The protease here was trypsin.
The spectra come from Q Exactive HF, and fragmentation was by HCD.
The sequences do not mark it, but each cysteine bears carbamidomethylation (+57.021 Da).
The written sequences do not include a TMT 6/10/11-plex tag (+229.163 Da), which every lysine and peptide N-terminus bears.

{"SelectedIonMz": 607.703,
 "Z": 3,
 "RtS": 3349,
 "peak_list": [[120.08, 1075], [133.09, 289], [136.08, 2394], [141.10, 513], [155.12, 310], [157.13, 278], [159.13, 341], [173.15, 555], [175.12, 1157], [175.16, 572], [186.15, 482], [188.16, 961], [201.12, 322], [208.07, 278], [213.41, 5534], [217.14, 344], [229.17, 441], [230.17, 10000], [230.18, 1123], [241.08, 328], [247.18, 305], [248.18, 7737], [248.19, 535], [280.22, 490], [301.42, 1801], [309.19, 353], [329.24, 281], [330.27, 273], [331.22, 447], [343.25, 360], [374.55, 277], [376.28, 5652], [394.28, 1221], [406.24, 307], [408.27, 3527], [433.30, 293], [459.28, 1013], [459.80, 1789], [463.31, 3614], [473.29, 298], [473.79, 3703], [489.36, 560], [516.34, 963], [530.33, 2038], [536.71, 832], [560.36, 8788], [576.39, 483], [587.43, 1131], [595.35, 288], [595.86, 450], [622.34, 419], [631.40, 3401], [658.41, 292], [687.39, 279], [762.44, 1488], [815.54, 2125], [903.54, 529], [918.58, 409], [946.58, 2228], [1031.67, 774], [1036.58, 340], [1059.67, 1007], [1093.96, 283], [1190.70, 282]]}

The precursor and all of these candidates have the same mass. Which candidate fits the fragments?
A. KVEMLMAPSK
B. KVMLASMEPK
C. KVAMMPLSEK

KVEMLMAPSK, choice A. Count the b and y ions that match: 14 for A, 2 for B and 2 for C.

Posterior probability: 99%
Peak labels: 230.17 [cleaved tag]; 560.36 [y3+]; 376.28 [y1+]; 473.79 [b4++]; 463.31 [y2+]; 408.27 [b3++]; 631.40 [y4+]; 946.58 [b4+]; 815.54 [b3+]; 530.33 [b5++]; 762.44 [y5+]; 587.43 [b1+]; 1059.67 [b5+]; 1031.67 [a5+]; 595.86 [b6++]; 918.58 [a4+]; 1190.70 [b6+]